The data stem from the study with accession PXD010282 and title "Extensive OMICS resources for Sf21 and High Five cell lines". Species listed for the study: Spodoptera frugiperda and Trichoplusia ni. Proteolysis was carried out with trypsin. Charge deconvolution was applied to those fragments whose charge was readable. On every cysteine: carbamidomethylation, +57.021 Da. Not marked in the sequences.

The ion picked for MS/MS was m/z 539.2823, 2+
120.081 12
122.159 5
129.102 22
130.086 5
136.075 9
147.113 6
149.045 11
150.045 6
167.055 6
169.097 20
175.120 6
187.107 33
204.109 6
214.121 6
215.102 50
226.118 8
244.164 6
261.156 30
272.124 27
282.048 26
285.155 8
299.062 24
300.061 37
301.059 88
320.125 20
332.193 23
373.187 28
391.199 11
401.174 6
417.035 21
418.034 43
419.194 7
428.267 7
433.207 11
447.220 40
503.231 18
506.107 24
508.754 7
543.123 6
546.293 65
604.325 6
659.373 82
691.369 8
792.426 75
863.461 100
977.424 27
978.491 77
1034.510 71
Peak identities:
y1 +K 147.113
y2 +N 261.156
y3 +A 332.193
y4 +D 447.220
y5 +V 546.293
y6 +I 659.373
y8 +GF 863.461
y9 +D 978.491
b2 +VD 215.102
b3 +G 272.124
b4 +F 419.194
y1-H2O 129.102
y1-NH3 130.086
a2 187.107
a4 391.199
DGF internal 320.125
DGFI internal 433.207
Imm-F 120.081
Putative IDs:
* VDGFIVDANK (firm)
PTMs: none | Calculated mass: 1076.5502 Da | Mass error: -0.2 ppm | Intensity explained: 50% | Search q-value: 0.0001 | Residues whose order the peaks leave open: none